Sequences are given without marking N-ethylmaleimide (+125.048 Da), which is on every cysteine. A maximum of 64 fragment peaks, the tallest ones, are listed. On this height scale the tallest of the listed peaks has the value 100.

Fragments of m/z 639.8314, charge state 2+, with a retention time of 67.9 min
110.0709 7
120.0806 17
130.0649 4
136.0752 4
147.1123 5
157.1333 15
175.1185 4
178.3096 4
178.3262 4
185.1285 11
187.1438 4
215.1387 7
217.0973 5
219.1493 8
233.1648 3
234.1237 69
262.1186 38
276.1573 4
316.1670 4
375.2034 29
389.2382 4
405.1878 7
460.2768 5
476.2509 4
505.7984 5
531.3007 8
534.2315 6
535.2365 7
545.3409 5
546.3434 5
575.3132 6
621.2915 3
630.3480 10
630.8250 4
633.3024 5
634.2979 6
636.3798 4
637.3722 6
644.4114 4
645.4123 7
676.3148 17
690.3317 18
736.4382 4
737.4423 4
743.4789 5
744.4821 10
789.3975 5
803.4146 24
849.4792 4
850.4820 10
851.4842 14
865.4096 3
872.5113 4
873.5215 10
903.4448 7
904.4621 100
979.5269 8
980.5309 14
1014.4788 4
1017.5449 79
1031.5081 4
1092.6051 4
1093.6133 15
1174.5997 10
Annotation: 904.4621 (y8), 1017.5449 (y9), 234.1237 (a2), 262.1186 (b2), 375.2034 (b3), 803.4146 (y7), 690.3317 (y6), 120.0806 (Imm-F), 157.1333 (internal-AL-CO), 185.1285 (internal-AL), 215.1387 (internal-IT), 460.2768 (y4), 147.1123 (y1), 476.2509 (b4), 187.1438 (internal-IT-CO), 276.1573 (y2), 389.2382 (y3), 630.8250 (parent-H2O++)
Sequence: NFITIDDALEK [99%]
Modifications: none; Calculated mass: 1277.6503 Da; Precursor mass error: -1.6 ppm; Precursor neutral mass: 1277.648 Da; Order not shown by the fragments: N1-F2

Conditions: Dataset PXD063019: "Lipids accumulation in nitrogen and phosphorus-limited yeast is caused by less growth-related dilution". Species in the dataset: Yarrowia lipolytica and Rhodotorula toruloides. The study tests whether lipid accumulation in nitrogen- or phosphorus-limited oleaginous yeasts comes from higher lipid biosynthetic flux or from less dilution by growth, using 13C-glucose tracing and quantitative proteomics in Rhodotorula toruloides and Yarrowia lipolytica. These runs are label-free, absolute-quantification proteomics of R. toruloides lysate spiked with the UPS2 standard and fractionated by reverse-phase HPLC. The proteins were cleaved with trypsin. The peptide ions were fragmented by HCD.